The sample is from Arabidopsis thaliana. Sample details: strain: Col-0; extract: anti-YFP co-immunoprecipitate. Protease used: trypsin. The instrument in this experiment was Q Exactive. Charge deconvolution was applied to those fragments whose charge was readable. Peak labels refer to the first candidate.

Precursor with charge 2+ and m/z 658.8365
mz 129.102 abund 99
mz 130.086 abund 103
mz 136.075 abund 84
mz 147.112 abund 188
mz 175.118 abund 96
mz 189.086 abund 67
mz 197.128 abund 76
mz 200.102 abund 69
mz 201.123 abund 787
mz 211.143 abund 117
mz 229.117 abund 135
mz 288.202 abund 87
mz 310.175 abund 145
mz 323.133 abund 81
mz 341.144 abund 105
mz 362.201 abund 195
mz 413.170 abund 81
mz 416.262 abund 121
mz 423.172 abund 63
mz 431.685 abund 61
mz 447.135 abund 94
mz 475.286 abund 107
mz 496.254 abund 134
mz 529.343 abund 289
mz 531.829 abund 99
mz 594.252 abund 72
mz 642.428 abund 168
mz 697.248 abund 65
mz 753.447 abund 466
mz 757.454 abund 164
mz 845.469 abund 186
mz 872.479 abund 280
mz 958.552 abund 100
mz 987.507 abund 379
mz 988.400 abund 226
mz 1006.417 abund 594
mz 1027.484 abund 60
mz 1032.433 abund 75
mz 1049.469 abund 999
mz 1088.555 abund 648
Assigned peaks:
- y1 +R, 175.118
- y2 +L, 288.202
- y3 +Q, 416.262
- y4 +I, 529.343
- y5 +I, 642.428
- y6 +D, 757.454
- y7 +D, 872.479
- y8 +D, 987.507
- y9 +T, 1088.555
- b2 +DI, 229.117
- a2, 201.123
- int TDDD, 447.135
Ranking:
  DITDDDIIQLR [confident]
Modifications: none | Formula: C55H93N15O22 | Calculated mass: 1315.6620 Da | Explained intensity: 41% | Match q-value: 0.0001 | Measured neutral mass: 1315.658 Da | Stretches of unproven order: D1-I2